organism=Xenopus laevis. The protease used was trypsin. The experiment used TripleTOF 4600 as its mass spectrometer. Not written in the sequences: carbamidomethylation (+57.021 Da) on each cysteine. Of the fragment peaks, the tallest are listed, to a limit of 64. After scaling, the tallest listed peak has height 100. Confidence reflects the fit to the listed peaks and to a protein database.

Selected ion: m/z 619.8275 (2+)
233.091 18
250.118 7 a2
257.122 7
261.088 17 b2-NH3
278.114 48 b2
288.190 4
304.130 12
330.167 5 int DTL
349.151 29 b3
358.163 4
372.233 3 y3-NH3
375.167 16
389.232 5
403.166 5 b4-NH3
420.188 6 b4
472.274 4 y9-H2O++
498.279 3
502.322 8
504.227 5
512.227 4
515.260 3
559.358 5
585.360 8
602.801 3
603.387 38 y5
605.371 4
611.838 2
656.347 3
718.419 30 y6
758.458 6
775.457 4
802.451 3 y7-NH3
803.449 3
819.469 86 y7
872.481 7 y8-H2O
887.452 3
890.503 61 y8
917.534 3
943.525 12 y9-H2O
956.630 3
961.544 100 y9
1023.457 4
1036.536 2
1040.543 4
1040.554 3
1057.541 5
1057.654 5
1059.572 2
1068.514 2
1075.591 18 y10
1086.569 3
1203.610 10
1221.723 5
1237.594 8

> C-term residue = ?
The residue is arginine (R).

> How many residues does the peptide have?
Its length is 11 residues.

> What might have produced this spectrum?
YNAATDTLTLR
Probability correct: 0.99

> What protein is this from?
LOC100127340 protein (mrps35.L, A9JS90), residues 203 to 213.

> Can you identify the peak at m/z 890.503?
Peak at m/z 890.503, assigned y8: the last 8 residues (ATDTLTLR), charge 1+.